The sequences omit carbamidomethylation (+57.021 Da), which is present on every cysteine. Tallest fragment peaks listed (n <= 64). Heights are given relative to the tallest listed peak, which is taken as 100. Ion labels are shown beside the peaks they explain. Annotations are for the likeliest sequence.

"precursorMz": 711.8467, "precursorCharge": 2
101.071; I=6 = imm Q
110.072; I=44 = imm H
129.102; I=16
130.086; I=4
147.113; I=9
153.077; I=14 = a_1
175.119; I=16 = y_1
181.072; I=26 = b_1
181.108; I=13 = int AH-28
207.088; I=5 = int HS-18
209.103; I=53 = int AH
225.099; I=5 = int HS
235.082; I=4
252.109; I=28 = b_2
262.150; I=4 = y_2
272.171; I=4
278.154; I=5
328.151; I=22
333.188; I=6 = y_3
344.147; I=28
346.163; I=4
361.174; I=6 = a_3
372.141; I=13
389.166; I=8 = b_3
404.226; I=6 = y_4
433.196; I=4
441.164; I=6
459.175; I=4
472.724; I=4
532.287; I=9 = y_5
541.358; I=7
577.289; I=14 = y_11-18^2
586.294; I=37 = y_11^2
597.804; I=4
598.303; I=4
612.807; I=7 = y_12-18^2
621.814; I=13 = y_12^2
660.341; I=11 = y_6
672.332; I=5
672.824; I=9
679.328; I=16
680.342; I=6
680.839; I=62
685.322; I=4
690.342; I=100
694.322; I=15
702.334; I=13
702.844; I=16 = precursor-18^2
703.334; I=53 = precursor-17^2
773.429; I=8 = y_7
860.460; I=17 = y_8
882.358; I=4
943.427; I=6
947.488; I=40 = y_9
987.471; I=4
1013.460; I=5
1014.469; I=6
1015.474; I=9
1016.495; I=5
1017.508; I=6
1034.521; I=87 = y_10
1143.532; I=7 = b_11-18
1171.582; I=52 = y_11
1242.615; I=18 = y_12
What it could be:
1. [Carbamyl]-HAHSSSLQQAASR - 99%
Modified residues: carbamylation on the N-terminus
Molecular formula: C56H91N23O21
Calculated mass: 1421.6760 Da
Precursor mass error: +2.0 ppm
Explained intensity: 60%
Bond coverage: 12 of 12
Protein: Supervillin (SVIL, O95425)
Position in protein: 248-260
Organism: Homo sapiens

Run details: Organism(s): Homo sapiens. The sample: material: cell line; strain: KURAMOCHI. The protein sample was treated with trypsin for digestion. The data were collected using HCD fragmentation.